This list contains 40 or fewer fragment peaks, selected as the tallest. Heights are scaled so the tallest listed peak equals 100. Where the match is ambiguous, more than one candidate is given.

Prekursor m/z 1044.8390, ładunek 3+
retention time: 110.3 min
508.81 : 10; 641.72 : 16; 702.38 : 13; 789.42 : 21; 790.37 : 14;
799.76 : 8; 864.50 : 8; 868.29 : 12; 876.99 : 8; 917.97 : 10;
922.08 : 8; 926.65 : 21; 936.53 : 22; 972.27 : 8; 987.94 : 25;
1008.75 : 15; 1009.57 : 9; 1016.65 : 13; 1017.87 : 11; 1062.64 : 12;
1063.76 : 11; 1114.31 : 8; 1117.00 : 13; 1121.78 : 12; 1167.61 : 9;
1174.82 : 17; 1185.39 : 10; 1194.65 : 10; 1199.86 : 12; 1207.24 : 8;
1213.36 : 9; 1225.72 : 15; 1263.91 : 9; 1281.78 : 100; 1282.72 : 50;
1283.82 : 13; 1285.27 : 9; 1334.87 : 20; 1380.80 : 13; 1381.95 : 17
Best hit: SLEKNPMYVYNVGQEVPFTFSGSSAGAPR (90%)
Modified residues: none | Molecular formula: C140H210N36O44S | Calculated mass: 3131.5022 Da | Matched intensity: 47% | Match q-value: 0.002 | Observed mass: 3131.495 Da
Peaks accounted for: 1281.78 y(13); 1282.72 y(13) isotope; 936.53 y(10); 789.42 y(9); 926.65 b(16) 2+; 1225.72 b(10); 790.37 y(9) isotope; 702.38 y(8); 1380.80 y(14); 1062.64 b(9); 1207.24 b(21)-H2O 2+; 876.99 b(15) 2+

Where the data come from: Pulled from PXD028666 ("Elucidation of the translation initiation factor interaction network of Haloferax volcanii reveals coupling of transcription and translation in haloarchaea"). organism=Haloferax volcanii. Experimental condition: material: cytoplasmic extract, nickel affinity eluate; extract: His6-tag co-affinity isolation, tryptic digest. The protease used was trypsin. Instrument: LTQ Orbitrap Velos (fragmentation by CID). Fragment m/z values are accurate only to about 0.5.